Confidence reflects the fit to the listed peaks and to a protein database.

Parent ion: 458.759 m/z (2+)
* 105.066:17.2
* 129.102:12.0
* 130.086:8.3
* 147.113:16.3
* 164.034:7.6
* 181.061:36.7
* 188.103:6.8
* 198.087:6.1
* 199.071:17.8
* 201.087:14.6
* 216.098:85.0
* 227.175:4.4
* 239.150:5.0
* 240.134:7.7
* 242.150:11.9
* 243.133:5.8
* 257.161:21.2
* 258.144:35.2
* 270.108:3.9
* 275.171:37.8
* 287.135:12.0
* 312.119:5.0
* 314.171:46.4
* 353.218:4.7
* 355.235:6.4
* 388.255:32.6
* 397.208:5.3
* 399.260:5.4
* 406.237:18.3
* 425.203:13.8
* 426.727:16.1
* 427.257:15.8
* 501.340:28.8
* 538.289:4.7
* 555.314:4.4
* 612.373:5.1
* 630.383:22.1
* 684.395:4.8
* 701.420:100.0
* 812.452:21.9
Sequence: SQAELLQK
P(correct): 0.99
Molecular formula: C39H69N11O14
Residues whose order the peaks leave open: S1-Q2
Ion assignments:
129.102 → y1-H2O
130.086 → y1-NH3
147.113 → y1
188.103 → a2
198.087 → b2-H2O
199.071 → b2-NH3
201.087 → AE internal
216.098 → b2
227.175 → LL internal
242.150 → LQ internal
243.133 → EL internal
257.161 → y2-H2O
258.144 → y2-NH3
270.108 → b3-NH3
275.171 → y2
287.135 → b3
314.171 → AEL internal
355.235 → LLQ internal
388.255 → y3
406.237 → y7-H2O++
427.257 → AELL internal
501.340 → y4
612.373 → y5-H2O
630.383 → y5
684.395 → y6-NH3
701.420 → y6
812.452 → y7-NH3

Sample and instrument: Fragmentation used: HCD. The peptides are synthetic standards.